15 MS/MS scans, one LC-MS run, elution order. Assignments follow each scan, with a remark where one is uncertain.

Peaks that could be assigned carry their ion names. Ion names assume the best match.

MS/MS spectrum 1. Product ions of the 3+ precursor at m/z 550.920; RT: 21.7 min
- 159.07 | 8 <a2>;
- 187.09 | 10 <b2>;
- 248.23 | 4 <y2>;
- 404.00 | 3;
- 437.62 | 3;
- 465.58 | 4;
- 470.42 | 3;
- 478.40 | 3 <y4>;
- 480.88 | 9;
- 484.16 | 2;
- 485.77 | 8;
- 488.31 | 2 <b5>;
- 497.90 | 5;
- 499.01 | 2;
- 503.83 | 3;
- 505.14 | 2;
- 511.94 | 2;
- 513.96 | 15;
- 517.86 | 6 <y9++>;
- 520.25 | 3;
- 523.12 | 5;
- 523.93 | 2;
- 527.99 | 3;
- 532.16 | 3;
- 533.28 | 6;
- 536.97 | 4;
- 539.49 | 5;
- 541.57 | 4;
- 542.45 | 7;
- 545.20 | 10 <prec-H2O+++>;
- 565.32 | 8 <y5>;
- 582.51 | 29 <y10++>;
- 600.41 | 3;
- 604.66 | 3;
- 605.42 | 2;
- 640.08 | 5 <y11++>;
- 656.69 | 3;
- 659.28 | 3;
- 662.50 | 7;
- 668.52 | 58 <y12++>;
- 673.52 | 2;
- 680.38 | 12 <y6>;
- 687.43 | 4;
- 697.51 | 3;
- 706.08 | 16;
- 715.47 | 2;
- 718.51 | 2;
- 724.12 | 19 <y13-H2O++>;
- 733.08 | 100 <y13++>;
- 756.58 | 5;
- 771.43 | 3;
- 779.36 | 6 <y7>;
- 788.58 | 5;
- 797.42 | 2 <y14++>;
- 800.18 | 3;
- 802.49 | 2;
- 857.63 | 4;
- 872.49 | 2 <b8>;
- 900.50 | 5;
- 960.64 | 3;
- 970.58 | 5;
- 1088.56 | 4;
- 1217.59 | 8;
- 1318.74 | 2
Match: GEEGDQ[+0.9840]RVVDSTETK, 0.98

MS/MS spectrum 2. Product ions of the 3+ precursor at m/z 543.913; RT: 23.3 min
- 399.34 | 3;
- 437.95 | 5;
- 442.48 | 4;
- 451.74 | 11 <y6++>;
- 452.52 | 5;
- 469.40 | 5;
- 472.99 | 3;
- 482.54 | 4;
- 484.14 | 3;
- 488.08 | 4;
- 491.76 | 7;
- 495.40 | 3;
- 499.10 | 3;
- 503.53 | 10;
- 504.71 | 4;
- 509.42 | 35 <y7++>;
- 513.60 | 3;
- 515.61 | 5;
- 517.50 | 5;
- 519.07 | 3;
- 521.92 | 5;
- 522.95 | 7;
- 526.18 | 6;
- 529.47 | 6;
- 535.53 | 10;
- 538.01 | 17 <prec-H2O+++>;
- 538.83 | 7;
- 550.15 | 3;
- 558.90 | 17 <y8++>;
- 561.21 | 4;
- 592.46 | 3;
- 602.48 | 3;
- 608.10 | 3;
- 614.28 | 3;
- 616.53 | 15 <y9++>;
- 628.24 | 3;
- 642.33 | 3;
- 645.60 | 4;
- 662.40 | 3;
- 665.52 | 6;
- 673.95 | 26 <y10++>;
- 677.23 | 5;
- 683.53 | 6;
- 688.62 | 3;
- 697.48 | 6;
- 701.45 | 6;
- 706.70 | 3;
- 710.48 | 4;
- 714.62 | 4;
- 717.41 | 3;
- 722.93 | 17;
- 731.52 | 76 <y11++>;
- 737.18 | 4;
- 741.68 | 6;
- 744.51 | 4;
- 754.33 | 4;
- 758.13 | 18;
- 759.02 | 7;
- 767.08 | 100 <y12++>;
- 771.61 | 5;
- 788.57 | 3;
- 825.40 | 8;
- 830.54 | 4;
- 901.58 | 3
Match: PADDDVDH[+57.0215]EFRTR, 0.50 or PADDDVDHE[+57.0215]FRTR, 0.20
The site of the modification is ambiguous.

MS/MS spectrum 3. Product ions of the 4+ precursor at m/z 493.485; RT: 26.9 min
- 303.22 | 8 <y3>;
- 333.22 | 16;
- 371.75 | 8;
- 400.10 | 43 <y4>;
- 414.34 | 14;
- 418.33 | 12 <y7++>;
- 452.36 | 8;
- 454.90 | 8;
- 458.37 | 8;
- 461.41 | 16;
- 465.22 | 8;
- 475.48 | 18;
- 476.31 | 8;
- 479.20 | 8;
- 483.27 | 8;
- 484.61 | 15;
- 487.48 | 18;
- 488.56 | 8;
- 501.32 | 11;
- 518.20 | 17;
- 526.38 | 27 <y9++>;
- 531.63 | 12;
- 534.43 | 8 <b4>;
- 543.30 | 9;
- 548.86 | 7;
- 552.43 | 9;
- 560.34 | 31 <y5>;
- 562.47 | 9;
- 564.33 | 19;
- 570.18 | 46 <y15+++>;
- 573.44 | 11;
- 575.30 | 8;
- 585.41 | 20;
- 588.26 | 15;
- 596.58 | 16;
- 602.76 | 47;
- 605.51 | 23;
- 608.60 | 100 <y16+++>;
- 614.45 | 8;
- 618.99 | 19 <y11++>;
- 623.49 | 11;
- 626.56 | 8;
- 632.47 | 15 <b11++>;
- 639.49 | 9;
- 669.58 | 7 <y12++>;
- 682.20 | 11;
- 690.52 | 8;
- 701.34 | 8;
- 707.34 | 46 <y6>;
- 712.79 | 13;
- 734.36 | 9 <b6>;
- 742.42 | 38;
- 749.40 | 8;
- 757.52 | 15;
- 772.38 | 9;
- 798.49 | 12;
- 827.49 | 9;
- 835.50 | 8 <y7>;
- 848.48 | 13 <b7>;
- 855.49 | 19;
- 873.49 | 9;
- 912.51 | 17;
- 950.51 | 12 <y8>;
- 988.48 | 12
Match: FDDRVTNATDKFC[+57.0215]PGAR as its M+1 isotope, 0.99

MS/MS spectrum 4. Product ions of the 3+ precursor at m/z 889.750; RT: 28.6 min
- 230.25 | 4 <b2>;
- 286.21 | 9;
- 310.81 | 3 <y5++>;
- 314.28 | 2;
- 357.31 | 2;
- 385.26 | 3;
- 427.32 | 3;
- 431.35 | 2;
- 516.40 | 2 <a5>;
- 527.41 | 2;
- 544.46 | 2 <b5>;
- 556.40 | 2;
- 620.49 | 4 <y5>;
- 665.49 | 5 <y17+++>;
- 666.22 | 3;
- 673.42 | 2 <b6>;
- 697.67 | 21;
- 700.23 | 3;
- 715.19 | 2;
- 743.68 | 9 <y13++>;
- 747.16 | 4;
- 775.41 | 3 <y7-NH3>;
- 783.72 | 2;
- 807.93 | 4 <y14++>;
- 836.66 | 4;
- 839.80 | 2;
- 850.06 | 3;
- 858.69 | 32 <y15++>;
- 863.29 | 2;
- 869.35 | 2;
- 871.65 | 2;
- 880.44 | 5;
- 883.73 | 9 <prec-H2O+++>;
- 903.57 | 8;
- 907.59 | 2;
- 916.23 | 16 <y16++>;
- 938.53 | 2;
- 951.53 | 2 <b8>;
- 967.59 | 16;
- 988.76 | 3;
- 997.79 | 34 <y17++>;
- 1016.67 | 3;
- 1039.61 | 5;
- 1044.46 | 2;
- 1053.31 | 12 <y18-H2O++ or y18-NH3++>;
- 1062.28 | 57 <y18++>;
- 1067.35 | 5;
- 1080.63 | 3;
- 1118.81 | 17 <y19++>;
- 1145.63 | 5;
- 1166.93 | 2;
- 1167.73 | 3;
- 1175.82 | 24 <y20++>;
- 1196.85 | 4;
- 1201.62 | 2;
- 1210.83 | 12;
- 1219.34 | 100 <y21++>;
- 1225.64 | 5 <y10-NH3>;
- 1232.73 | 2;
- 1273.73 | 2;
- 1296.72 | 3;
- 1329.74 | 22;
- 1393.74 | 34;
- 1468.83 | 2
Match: TKSNIEYDTESGVWTYGDRTSTR as its M+1 isotope, 0.99

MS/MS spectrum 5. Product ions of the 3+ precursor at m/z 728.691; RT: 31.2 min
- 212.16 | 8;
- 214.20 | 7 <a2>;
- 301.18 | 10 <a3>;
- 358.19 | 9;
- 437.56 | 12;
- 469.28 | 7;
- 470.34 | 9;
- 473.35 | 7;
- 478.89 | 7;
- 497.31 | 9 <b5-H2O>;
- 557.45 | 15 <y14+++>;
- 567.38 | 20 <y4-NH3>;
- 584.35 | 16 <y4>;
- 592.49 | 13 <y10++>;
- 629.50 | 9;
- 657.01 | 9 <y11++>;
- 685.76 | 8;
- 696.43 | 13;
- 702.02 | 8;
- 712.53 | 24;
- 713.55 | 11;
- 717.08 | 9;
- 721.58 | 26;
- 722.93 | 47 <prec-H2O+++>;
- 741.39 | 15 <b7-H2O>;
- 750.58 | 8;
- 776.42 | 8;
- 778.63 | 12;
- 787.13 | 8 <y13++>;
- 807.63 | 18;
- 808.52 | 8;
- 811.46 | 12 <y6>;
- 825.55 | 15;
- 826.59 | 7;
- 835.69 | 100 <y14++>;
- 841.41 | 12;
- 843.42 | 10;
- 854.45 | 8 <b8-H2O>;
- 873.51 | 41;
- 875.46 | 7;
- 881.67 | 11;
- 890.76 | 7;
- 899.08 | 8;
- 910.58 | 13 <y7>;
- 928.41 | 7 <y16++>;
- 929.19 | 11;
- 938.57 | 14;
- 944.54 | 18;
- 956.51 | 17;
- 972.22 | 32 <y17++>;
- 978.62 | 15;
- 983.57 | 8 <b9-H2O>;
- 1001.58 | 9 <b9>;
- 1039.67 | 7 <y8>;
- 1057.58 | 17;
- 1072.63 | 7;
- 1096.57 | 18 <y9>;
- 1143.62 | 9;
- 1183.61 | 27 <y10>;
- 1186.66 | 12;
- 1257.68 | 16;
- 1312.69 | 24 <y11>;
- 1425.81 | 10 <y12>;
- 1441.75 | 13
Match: QLSGEPFLESGEVNIH[+57.0215]NEK, 0.50 or QLSGEPFLESGEVNIHNE[+57.0215]K, 0.20
The site of the modification is ambiguous.

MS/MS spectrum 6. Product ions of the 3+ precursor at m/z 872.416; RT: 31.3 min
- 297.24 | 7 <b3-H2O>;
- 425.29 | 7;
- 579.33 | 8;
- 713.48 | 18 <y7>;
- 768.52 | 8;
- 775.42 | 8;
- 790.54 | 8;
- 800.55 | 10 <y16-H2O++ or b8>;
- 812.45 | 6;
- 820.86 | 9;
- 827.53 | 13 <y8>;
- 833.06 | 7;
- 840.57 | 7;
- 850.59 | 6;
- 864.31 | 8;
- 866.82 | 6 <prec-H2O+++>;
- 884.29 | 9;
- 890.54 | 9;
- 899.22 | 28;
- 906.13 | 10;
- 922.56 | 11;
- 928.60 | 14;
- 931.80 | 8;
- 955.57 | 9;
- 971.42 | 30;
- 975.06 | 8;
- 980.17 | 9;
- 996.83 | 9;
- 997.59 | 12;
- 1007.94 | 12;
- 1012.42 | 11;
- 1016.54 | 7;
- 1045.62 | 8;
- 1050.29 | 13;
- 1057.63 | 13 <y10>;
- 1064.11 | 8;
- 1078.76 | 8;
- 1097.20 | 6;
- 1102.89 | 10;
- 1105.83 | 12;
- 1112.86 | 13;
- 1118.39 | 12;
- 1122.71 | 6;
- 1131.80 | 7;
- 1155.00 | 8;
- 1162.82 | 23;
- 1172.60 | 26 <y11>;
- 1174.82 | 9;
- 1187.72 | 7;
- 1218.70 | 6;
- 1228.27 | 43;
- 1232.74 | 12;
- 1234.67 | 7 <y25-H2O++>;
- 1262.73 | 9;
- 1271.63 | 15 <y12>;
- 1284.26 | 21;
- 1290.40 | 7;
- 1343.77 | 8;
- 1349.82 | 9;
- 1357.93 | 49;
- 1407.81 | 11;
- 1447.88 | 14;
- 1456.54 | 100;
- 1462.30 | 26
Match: ENAEAADVVVTSSAVDE[+14.0157]SNPEVAAAR, 0.20 or ENAEAADVVVTSSAVD[+14.0157]ESNPEVAAAR, 0.10
The site of the modification is ambiguous.

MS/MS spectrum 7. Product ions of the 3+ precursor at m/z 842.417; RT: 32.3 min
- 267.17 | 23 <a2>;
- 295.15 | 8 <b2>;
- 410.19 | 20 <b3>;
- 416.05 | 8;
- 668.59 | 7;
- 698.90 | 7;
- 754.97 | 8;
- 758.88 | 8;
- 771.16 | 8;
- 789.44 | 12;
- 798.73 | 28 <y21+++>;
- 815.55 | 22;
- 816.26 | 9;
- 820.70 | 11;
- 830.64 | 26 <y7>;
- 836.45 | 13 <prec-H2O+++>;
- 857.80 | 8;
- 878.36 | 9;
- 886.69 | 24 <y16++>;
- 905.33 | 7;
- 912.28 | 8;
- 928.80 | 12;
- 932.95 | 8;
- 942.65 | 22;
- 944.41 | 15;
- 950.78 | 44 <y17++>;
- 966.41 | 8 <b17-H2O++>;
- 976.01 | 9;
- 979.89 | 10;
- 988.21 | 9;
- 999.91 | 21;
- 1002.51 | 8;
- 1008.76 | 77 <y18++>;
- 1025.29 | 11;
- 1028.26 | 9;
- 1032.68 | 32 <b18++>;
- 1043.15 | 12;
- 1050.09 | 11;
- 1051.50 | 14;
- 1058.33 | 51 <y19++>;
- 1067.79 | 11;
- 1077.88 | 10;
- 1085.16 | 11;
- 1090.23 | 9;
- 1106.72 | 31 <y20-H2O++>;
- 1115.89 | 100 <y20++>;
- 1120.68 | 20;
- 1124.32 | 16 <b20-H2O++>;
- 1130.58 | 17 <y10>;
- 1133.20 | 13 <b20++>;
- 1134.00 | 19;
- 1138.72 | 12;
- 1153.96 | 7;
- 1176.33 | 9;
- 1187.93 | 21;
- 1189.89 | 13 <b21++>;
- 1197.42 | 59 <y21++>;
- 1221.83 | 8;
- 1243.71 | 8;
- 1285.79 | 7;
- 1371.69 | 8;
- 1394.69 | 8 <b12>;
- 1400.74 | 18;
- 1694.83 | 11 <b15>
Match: MYDVDEGSIRIDGQDVRDVTLK as its M+1 isotope, 0.99

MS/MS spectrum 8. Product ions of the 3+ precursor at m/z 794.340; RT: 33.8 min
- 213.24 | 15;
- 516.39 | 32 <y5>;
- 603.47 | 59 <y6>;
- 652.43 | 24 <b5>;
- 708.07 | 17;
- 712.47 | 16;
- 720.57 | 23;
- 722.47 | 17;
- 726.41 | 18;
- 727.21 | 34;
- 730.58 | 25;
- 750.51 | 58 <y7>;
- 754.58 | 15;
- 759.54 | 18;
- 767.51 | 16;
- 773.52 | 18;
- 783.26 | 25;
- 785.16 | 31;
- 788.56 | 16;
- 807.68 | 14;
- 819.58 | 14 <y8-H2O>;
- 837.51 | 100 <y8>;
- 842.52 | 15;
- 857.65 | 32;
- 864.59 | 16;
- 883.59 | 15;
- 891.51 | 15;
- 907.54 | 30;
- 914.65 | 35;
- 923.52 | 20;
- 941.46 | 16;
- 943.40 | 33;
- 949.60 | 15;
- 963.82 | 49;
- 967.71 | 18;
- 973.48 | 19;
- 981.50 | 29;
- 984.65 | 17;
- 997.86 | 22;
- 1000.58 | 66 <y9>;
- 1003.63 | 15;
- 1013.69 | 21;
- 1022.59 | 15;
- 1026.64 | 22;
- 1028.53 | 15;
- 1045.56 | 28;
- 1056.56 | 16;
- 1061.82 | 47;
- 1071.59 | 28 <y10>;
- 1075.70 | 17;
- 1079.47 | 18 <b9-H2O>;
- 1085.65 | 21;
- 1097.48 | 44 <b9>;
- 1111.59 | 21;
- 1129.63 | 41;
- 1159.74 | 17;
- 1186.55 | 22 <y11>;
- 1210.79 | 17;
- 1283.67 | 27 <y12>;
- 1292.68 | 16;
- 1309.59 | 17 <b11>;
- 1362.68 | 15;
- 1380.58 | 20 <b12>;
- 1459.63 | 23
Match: MLEDYSQDDPDAYSFSGGLNR as its M+1 isotope, 0.99

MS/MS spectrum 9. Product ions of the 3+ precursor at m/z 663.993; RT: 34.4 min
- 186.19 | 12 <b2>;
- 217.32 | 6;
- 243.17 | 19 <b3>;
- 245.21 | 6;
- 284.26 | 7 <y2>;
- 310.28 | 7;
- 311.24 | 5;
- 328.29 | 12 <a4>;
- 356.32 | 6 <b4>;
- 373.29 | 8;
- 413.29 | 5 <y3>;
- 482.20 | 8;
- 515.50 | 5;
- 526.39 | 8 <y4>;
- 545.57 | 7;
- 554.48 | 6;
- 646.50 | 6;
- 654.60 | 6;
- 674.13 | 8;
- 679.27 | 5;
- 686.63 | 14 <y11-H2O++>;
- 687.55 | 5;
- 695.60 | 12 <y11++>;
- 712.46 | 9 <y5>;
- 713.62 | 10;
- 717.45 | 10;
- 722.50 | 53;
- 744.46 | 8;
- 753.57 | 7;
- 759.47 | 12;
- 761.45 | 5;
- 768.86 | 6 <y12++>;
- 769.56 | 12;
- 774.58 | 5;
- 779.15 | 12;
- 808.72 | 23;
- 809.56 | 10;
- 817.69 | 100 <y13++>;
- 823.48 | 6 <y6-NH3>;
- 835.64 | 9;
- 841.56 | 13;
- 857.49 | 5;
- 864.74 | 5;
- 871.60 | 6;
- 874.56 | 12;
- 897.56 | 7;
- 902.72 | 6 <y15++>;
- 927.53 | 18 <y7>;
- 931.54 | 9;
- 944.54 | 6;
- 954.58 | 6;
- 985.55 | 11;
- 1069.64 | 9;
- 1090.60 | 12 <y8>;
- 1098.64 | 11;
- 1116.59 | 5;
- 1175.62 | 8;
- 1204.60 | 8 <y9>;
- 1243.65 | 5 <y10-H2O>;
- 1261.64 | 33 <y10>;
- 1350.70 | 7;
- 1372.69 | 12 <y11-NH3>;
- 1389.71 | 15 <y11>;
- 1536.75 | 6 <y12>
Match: GQGIPFQGNYSQWLEHK as its M+1 isotope, 0.99

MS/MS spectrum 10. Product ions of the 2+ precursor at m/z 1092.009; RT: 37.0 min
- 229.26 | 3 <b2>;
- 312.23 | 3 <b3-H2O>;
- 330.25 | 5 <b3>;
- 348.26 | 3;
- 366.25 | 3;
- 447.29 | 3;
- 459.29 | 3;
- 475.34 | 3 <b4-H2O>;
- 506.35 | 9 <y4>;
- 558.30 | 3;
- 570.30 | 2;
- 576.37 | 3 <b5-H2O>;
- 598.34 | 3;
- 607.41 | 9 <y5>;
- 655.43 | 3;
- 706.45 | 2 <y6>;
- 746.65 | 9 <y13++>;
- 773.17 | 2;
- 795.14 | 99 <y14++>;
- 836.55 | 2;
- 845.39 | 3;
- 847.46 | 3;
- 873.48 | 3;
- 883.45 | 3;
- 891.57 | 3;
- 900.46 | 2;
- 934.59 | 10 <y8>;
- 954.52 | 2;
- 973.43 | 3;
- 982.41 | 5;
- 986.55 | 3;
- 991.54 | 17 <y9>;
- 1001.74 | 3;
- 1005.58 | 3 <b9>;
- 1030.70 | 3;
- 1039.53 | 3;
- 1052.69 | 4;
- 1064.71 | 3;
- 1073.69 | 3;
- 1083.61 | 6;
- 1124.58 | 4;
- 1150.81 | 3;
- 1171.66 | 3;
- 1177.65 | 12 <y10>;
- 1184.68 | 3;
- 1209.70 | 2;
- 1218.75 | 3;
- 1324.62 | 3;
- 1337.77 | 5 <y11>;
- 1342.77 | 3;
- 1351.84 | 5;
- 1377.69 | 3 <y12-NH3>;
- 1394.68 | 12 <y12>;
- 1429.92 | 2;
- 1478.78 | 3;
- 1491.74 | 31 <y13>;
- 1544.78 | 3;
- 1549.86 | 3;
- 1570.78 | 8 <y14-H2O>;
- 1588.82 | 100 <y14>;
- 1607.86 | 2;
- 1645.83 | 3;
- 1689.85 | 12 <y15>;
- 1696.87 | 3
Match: VETYTPPGC[+57.0215]WGPMVTPSFR as its M+1 isotope, 0.99

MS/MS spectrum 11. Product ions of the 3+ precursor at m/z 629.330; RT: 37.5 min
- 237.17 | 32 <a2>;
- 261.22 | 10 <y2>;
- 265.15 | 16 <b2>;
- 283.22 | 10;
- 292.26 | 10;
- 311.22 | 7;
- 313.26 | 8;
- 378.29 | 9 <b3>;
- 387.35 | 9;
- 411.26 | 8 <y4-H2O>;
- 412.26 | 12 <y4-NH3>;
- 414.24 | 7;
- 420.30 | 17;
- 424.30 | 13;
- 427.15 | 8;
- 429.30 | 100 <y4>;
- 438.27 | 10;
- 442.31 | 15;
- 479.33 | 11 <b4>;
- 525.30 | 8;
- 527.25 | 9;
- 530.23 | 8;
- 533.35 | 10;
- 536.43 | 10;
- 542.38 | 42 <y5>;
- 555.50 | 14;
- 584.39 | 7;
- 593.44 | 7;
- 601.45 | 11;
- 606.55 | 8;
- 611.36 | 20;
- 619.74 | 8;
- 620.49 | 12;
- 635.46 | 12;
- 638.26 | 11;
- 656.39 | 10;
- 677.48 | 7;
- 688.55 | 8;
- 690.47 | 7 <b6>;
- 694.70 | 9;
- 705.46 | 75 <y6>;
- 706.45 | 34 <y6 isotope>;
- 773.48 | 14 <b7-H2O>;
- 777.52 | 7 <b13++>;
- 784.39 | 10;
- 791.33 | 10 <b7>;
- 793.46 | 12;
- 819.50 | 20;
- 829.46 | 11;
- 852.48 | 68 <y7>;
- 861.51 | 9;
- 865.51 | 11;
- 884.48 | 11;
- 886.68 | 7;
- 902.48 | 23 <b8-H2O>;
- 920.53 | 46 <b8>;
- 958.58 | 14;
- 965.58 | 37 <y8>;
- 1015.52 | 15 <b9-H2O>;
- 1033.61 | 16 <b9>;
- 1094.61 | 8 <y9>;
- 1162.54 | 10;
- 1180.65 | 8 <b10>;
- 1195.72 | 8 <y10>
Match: TYLTPNTELFYLPANK as its M+1 isotope, 0.99

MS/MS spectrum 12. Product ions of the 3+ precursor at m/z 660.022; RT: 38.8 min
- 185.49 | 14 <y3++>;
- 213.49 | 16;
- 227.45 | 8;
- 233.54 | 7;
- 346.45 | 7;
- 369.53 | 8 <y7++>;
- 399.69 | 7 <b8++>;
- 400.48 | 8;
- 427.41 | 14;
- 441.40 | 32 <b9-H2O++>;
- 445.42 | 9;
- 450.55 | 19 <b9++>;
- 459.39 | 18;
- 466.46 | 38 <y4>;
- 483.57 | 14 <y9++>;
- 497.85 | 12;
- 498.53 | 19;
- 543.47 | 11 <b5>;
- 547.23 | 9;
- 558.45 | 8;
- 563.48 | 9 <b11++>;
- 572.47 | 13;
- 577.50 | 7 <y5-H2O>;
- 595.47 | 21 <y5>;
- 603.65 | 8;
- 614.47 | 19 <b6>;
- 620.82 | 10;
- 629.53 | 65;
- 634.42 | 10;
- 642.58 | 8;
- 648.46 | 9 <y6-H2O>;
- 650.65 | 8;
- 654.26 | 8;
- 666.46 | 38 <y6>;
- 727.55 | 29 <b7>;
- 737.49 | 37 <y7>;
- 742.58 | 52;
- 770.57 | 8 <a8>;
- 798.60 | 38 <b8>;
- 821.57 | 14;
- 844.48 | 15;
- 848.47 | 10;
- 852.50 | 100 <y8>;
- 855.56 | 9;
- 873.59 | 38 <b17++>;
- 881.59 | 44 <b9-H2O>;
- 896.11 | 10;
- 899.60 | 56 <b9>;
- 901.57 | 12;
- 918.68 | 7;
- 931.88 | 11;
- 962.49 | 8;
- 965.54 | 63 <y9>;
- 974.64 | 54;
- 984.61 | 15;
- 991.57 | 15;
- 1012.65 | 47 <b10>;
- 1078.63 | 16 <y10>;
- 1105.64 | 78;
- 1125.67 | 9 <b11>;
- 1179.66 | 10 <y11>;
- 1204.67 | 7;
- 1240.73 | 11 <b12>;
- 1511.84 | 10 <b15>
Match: TRVADALATLLDAAEPHGR as its M+1 isotope, 0.99

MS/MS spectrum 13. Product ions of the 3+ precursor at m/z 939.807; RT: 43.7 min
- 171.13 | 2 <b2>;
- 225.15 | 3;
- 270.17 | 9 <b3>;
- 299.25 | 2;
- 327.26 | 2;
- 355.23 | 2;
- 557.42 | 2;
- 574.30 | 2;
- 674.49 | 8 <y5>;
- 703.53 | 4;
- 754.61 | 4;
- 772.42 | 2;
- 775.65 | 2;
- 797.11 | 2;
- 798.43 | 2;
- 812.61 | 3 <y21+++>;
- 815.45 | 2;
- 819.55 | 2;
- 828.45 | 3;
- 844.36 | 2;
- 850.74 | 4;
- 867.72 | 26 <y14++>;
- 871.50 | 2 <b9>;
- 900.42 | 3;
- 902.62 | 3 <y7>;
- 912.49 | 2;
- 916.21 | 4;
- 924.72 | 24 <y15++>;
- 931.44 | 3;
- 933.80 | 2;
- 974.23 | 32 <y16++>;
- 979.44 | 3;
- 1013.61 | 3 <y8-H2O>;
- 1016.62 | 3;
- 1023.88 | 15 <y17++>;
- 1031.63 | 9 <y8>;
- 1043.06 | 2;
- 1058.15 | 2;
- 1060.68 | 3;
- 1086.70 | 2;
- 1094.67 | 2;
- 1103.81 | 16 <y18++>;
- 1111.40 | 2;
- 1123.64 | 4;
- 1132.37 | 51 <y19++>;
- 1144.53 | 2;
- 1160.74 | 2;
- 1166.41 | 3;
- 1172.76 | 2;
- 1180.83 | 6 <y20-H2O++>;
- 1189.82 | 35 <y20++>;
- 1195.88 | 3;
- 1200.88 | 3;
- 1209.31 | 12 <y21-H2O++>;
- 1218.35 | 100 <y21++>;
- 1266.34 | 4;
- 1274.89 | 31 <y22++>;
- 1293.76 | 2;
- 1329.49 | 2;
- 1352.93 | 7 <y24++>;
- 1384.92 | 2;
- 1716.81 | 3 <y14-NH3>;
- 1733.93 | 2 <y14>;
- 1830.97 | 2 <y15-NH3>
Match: IGVLGN[+0.9840]GC[+57.0215]VVNPETLFDEIDTLRER, 0.90

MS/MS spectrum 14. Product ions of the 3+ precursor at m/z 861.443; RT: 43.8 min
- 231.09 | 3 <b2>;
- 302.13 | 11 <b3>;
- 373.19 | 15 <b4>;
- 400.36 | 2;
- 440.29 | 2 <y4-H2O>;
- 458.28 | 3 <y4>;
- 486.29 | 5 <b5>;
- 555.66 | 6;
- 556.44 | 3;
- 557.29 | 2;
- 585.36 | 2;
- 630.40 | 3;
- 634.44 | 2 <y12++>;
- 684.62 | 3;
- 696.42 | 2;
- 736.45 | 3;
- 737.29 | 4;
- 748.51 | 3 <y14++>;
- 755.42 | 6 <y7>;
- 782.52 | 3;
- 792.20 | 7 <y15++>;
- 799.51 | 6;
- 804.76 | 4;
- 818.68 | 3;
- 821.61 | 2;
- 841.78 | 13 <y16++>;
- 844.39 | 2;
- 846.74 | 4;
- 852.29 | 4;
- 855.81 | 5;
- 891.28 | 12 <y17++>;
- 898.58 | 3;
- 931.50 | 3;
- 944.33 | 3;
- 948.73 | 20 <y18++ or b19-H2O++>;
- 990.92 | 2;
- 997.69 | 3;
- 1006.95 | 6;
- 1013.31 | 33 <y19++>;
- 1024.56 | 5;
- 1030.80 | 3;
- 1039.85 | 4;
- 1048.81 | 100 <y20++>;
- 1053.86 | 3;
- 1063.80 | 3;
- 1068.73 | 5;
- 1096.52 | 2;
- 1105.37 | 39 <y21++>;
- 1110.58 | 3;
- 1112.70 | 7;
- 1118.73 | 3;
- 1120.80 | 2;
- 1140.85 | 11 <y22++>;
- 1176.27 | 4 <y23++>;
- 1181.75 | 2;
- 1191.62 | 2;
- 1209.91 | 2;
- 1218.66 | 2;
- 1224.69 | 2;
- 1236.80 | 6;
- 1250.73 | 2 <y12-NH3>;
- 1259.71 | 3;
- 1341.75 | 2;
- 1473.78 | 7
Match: DDAAIAEDVVSEVAAVRDSLPVPSR as its M+1 isotope, 0.99

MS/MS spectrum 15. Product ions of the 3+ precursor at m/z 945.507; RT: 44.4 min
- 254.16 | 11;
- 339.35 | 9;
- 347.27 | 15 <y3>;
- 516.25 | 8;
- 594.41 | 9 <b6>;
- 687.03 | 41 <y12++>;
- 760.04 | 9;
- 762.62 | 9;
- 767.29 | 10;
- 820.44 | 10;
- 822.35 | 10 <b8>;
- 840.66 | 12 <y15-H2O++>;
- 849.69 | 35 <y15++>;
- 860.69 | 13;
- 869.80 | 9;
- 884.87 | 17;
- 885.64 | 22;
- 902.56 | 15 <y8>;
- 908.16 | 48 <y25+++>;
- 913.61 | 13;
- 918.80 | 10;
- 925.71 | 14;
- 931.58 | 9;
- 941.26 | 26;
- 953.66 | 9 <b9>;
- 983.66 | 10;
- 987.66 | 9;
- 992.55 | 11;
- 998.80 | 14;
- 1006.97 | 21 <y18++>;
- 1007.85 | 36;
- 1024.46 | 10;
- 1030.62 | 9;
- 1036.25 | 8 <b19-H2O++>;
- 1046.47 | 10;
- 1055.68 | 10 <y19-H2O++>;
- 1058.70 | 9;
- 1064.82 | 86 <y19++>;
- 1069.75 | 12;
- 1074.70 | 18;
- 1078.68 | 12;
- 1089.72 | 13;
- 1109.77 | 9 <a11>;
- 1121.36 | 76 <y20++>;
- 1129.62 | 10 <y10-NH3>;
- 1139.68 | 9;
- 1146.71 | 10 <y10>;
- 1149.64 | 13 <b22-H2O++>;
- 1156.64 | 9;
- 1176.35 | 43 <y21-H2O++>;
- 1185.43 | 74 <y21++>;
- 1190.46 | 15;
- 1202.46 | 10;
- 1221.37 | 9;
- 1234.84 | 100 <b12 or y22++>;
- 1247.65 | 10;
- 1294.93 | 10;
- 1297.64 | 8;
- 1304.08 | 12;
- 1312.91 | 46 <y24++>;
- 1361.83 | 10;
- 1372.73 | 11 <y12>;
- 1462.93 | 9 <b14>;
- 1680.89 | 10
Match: LPGVVQLDMLAPLDLLDERGLGD[+57.0215]ATR, 0.45 or LPGVVQLDMLAPLDLLDE[+57.0215]RGLGDATR, 0.20
The site of the modification is ambiguous.

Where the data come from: The study cultivates the Antarctic nanohaloarchaeon Candidatus Nanohaloarchaeum antarcticus and shows it depends on the haloarchaeal host Halorubrum lacusprofundi. Proteomics of an enrichment co-culture rich in the nanohaloarchaeon assessed its metabolic pathways and the very large SPEARE protein. Protein from one culture was separated by gel electrophoresis into molecular-weight slices, and each slice was analysed. Experimental condition: run type: fraction series; organism: Candidatus Nanohaloarchaeum antarcticus with Halorubrum lacusprofundi (enrichment co-culture); material: cells (whole cell protein extract); extract: SDS-PAGE gel slice, in-gel trypsin digest; fraction: gel slice 52-95 kDa. The sample was digested using trypsin. Run on Orbitrap Fusion Lumos. The fragment scans are low resolution (about ±0.5 m/z).